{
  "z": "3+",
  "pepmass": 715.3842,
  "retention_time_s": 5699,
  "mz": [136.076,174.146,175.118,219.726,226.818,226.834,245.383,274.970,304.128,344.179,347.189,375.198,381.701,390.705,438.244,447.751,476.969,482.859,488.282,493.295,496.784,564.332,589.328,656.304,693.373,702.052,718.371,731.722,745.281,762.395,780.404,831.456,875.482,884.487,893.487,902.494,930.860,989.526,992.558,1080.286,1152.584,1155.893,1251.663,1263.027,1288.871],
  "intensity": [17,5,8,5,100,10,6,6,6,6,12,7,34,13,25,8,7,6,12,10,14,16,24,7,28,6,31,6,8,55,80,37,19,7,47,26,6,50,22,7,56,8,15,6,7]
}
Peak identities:
| m/z | ion |
|---|---|
| 136.076 | imm. Y |
| 175.118 | y1 |
| 344.179 | int LET |
| 375.198 | y3 |
| 488.282 | y4 |
| 493.295 | b2 |
| 564.332 | b3 |
| 589.328 | y5 |
| 693.373 | b4 |
| 718.371 | y6 |
| 762.395 | b5-H2O |
| 780.404 | b5 |
| 831.456 | y7 |
| 875.482 | b6-H2O |
| 884.487 | y8-H2O |
| 893.487 | b6 |
| 902.494 | y8 |
| 989.526 | y9 |
| 992.558 | b7 |
| 1152.584 | y10 |
| 1251.663 | y11 |
Proposed peptides:
1) (+304.21)-STAESIVYSALETLAQ(+0.98)R	high
Modifications: a TMTpro tag on the N-terminus and deamidation on Q16; Chemical formula: C87[13C]7H155N21[15N]2O33; Error: -1.2 ppm; Matched intensity: 64%; Backbone bonds with an ion: 14 of 16; Precursor neutral mass: 2143.131 Da; Residues whose order the peaks leave open: S1-T2, A15-Q16

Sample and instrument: Proteins were subjected to digestion with trypsin. Acquired on Orbitrap Fusion Lumos.